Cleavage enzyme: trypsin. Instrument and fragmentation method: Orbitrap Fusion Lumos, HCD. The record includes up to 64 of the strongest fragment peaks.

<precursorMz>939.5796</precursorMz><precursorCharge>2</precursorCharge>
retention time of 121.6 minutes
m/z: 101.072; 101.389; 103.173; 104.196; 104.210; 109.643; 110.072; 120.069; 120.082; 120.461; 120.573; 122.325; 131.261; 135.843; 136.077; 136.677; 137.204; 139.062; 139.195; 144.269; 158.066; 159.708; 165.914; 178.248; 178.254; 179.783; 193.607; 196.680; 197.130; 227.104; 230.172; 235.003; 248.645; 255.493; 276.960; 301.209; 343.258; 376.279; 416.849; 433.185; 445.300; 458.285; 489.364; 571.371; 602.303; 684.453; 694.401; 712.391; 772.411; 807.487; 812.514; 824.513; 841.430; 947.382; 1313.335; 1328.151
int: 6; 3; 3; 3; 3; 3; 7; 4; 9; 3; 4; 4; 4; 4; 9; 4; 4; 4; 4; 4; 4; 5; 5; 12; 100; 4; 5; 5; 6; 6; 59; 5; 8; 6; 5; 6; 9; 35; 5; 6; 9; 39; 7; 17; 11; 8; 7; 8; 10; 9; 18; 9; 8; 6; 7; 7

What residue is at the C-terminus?
K, that is, lysine.

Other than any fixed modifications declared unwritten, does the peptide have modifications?
Yes, list a TMT 6/10/11-plex tag on the N-terminus and a TMT 6/10/11-plex tag on K12.

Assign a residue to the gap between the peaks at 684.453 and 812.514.
The distance between the peaks is 128.061, which fits the residue mass of glutamine (Q), 128.059.

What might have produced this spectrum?
(tmt)-IDILQIETAYLK(tmt)
How sure: 0.99

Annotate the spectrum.
101.072: immonium Q | 136.077: immonium Y | 230.172: intact tag | 343.258: b1 | 376.279: y1 | 458.285: b2 | 489.364: y2 | 571.371: b3 | 684.453: b4 | 807.487: y5-NH3 | 812.514: b5 | 824.513: y5